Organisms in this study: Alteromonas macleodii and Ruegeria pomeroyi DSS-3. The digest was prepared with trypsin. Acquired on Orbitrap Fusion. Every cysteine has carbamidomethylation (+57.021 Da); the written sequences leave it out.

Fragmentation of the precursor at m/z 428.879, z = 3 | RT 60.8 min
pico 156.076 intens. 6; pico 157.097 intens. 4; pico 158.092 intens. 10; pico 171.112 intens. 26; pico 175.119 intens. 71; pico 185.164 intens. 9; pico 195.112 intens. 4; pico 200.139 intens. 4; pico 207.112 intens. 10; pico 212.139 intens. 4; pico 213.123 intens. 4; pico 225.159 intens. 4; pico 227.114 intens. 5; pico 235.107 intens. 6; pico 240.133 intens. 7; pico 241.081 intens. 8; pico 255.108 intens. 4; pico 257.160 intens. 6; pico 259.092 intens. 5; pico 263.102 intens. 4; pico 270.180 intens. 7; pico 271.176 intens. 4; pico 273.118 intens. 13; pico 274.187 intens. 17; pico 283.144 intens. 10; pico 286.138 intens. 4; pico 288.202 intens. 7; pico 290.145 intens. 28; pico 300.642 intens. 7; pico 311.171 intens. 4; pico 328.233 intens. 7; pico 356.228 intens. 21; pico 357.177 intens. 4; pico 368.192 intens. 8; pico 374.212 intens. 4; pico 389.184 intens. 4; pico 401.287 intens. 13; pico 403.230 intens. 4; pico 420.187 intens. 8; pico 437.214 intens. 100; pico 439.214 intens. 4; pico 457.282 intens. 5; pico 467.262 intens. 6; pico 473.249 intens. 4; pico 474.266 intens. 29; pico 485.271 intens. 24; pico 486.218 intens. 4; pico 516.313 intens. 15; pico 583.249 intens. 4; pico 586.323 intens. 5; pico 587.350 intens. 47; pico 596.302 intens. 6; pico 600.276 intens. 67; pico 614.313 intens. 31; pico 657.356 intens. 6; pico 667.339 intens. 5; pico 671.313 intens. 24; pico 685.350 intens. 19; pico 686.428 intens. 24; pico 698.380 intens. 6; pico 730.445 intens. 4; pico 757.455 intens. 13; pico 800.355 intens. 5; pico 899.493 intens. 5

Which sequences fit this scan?
KAGVEEAYFDR
Certainty: high

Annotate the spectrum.
- y1, 175.119
- y2, 290.145
- y3, 437.214
- y4, 600.276
- y4^2+, 300.642
- y5, 671.313
- y6, 800.355
- b2, 200.139
- b3, 257.160
- b4, 356.228
- b5, 485.271
- b6, 614.313
- b7, 685.350
- y1-NH3, 158.092
- y2-NH3, 273.118
- y3-NH3, 420.187
- y4-NH3, 583.249
- b3-NH3, 240.133
- b5-H2O, 467.262
- b6-H2O, 596.302
- b7-H2O, 667.339
- a4, 328.233
- a7, 657.356
- int. GV, 157.097
- int. AY-CO, 207.112
- int. AY, 235.107
- int. EE-H2O, 241.081
- int. EE, 259.092
- int. FD, 263.102
- int. GVE, 286.138
- int. AGVE, 357.177

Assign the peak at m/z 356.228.
m/z 356.228, ion b4, the first 4 residues (KAGV), charge 1+.

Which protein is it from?
Large ribosomal subunit protein uL18 (rplR, Q5LW42, Ruegeria pomeroyi), residues 86 to 96.